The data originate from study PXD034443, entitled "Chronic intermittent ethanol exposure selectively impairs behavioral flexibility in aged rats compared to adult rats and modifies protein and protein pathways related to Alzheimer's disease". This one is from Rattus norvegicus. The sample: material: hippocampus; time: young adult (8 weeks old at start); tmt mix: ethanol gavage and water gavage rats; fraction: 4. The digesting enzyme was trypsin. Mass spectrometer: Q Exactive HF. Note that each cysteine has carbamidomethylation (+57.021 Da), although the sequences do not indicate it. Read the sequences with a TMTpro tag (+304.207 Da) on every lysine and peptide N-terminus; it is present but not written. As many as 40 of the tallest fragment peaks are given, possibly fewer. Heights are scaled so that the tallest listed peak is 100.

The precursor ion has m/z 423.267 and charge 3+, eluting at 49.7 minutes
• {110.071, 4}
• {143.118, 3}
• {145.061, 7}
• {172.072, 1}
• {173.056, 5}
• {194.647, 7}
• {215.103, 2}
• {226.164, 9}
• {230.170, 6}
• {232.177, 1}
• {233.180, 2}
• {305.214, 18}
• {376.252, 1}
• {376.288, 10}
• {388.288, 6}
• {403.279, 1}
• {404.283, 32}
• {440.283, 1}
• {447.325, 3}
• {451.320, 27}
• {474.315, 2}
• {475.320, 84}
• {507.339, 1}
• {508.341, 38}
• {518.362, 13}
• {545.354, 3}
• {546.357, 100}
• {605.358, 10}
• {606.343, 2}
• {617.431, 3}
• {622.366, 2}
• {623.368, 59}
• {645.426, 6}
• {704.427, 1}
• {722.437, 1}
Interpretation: VAAVN(deam)GK, 99%
Modifications: deamidation on N5
Share of listed intensity explained: 91%
Order taken from the database: none
Fragment assignments: 546.357 = b3, 475.320 = b2, 623.368 = y3, 508.341 = y2, 404.283 = b1, 451.320 = y1, 305.214 = intact tag, 518.362 = a3, 605.358 = y3-H2O, 376.288 = a1, 226.164 = y1++, 145.061 = internal N(deam)G-CO, 645.426 = b4, 173.056 = internal N(deam)G, 447.325 = a2, 617.431 = a4, 606.343 = y3-NH3, 215.103 = internal VN(deam), 722.437 = y4, 704.427 = y4-H2O